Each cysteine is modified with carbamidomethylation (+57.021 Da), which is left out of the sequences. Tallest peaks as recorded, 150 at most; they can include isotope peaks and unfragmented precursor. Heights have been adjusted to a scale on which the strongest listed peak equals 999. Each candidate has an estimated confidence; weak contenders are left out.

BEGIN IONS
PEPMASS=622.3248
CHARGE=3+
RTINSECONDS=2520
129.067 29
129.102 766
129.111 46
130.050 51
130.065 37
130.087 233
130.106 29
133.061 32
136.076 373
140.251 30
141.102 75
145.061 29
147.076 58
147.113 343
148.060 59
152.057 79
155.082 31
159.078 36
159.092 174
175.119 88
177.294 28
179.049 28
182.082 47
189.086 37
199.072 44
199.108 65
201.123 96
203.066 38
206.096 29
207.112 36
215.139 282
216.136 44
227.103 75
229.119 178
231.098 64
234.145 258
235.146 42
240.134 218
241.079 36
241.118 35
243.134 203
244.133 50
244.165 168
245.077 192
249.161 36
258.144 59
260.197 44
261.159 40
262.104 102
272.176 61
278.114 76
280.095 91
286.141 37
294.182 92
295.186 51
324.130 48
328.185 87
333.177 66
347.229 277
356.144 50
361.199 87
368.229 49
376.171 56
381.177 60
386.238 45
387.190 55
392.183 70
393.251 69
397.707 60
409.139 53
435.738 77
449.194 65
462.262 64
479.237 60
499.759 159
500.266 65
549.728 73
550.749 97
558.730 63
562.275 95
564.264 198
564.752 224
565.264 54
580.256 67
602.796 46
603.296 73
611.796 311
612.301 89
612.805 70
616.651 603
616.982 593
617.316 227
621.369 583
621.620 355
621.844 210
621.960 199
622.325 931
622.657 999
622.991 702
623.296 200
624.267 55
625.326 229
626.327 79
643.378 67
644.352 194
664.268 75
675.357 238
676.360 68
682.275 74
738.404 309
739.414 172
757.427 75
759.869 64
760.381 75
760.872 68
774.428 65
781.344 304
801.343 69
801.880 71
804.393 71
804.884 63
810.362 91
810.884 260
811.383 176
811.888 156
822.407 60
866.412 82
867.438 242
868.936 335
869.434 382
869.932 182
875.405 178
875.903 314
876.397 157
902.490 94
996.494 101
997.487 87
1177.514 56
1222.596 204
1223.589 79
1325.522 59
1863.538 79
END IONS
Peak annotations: 147.113: y(1), 234.145: y(2), 347.229: y(3), 462.262: y(4), 625.326: y(5), 738.404: y(6), 867.438: y(7), 996.494: y(8), 1222.596: y(10), 611.796: y(10)^2, 804.884: y(13)^2, 868.936: y(14)^2, 129.102: b(2)^2, 386.238: b(3), 643.378: b(5), 499.759: b(8)^2, 759.869: b(12)^2, 130.087: y(1)-17, 216.136: y(2)-18, 602.796: y(10)-18^2, 368.229: b(3)-18, 249.161: b(4)-17^2, 616.651: p-17^3, 622.325: p^3, 199.108: internal EP-28, 201.123: internal LS, 215.139: internal EL-28, 227.103: internal EP, 229.119: internal DL, 240.134: internal KE-18, 243.134: internal EL, 258.144: internal KE, 356.144: internal EPE, 387.190: internal EKE, 392.183: internal LYD, 136.076: imm(Y), 235.146: y(2) 13C, 500.266: b(8)^2 13C, 612.301: y(10)^2 13C, 612.805: y(10)^2 13C2, 616.982: p-17^3 13C, 617.316: p-17^3 13C2, 622.657: p^3 13C, 622.991: p^3 13C2, 626.327: y(5) 13C, 739.414: y(6) 13C, 869.434: y(14)^2 13C, 869.932: y(14)^2 13C2, 1223.589: y(10) 13C
Shortlist:
* KKEKEPEEELYDLSK	99%
Modified residues: none
Theoretical neutral mass: 1863.9466 Da
Error: +3.2 ppm
Explained intensity: 56%
Cleavages seen: 12 of 14
Protein: Fermitin family homolog 3 (FERMT3, Q86UX7)
Protein positions: 152-166
Taxon: Homo sapiens

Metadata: In terms of species, the sample is from Homo sapiens. Conditions of this sample: material: peripheral blood mononuclear cell nuclear extract; treatment: none (nuclear proteome); extract: nuclear extract, FASP digest; method: label-free, SAX fractionation; fraction: SAX pH 3. The proteins underwent trypsin digestion. Which fragmentation method? HCD.